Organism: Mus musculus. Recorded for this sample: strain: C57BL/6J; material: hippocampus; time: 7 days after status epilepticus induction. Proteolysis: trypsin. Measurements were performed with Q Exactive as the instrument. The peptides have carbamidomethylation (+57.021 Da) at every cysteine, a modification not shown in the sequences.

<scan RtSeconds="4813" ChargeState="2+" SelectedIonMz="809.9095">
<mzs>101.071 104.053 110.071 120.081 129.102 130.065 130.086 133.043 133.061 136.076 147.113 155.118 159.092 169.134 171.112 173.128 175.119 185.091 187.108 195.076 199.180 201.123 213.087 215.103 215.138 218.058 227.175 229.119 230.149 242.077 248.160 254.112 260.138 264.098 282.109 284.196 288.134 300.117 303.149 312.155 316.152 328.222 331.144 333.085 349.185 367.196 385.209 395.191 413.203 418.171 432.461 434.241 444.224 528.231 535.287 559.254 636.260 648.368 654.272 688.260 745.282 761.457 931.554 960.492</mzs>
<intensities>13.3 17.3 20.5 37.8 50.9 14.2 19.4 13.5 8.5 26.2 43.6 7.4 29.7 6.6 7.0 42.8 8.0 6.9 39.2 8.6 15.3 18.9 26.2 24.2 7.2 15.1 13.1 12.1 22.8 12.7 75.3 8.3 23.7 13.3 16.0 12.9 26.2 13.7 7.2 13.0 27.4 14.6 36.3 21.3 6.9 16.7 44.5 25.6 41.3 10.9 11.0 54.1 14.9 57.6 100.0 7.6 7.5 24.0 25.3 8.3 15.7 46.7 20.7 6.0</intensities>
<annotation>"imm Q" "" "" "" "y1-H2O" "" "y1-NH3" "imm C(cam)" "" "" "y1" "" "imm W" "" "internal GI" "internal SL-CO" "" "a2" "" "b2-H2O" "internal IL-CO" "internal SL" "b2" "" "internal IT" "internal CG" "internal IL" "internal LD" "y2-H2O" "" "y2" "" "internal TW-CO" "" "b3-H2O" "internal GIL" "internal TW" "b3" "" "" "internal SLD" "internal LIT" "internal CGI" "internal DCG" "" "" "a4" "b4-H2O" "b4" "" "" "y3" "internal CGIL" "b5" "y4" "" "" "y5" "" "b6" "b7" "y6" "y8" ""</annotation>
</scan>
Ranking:
- (-17.03)-QTSLDCGILITWTK: 0.99
Mods: cyclisation to pyroglutamate on the N-terminus; Molecular formula: C72H115N17O23S; Theoretical neutral mass: 1617.8072 Da; Error: -1.7 ppm; Share of listed intensity explained: 75%; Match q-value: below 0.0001; Protein's organism: Mus musculus; Observed mass: 1617.804 Da; Order taken from the database: Q1-T2